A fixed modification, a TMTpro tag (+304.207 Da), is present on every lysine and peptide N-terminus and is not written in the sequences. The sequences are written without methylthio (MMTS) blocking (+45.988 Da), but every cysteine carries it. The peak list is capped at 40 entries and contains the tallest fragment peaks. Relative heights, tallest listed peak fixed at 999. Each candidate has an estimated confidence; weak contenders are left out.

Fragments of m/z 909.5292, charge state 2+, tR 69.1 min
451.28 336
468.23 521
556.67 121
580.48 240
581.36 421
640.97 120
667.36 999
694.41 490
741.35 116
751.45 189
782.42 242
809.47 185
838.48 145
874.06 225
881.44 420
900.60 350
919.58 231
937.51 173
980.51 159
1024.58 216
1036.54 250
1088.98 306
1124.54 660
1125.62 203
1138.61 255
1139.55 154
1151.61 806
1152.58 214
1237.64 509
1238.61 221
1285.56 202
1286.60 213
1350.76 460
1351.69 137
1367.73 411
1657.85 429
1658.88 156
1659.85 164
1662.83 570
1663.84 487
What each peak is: 451.28 -> y1 +K; 580.48 -> y2 +E; 667.36 -> y3 +S; 782.42 -> y4 +D; 881.44 -> y5 +V; 980.51 -> y6 +V; 1124.54 -> y8 +GS; 1237.64 -> y9 +L; 1350.76 -> y10 +I; 468.23 -> b1 +Y; 581.36 -> b2 +I; 694.41 -> b3 +L; 751.45 -> b4 +G; 838.48 -> b5 +S; 937.51 -> b6 +V; 1036.54 -> b7 +V; 1151.61 -> b8 +D; 1367.73 -> b10 +SE; 919.58 -> b6-18; 900.60 -> p-18^2; 1125.62 -> y8 iso1; 1152.58 -> b8 iso1; 1351.69 -> y10 iso1
Match: YILGSVVDSEK (confidence 0.99)
Mods: only the fixed ones; Theoretical neutral mass: 1817.0432 Da; Mass error: +0.4 ppm; Protein's organism: Homo sapiens; Neutral mass: 1817.044 Da; Order not fixed by the main ion series: none

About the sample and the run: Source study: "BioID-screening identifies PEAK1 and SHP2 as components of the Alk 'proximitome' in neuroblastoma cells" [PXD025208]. Sampled organism(s): Homo sapiens. Sample conditions: strain: neuroblastoma cell line expressing inducible ALK-BirA*; material: cells; extract: streptavidin pull-down of biotinylated proteins. Proteolysis was carried out with trypsin. Precursors were fragmented using CID; instrument: Orbitrap Fusion Lumos. Low-resolution MS/MS; allow 0.5 m/z on fragment masses.